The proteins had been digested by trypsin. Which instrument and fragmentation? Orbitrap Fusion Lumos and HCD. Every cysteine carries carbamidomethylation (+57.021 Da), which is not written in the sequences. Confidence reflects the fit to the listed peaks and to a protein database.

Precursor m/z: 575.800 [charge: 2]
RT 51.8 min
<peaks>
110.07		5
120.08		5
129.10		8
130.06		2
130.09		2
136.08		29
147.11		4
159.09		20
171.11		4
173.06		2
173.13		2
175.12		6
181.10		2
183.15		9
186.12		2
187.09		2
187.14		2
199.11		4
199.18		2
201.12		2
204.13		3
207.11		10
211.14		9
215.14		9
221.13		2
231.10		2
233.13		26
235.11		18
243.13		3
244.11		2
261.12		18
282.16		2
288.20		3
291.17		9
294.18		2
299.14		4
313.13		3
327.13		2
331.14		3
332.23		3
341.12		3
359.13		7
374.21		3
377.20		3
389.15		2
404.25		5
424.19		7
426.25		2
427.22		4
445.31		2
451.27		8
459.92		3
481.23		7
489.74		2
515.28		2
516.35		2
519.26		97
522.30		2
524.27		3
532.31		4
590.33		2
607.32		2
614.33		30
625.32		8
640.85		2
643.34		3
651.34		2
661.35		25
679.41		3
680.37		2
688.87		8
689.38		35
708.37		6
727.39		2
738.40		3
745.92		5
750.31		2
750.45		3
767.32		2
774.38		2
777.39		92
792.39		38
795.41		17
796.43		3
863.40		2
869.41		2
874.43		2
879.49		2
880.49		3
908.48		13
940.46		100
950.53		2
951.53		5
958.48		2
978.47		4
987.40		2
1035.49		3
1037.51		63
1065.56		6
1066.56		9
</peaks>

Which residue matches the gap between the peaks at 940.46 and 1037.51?
It works out to 97.05, which fits proline (P) (residue mass 97.05).

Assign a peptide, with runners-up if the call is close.
IPYYYYIR [0.99]

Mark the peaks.
imm. Y 136.08, y1 175.12, a2 183.15, b2 211.14, internal PY-CO 233.13, internal PY 261.12, y2 288.20, internal YY-CO 299.14, internal YY 327.13, b3 374.21, internal PYY 424.19, y3 451.27, y7^2+ 519.26, y4 614.33, internal PYYYY 750.31, y5 777.39, b6 863.40, y6 940.46, y7 1037.51

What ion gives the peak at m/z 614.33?
The peak at m/z 614.33 belongs to y4, i.e. the last 4 residues (YYIR), charge 1+.

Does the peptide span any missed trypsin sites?
The peptide contains none.

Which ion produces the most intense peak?
m/z 940.46 = y6; the last 6 residues (YYYYIR), charge 1+.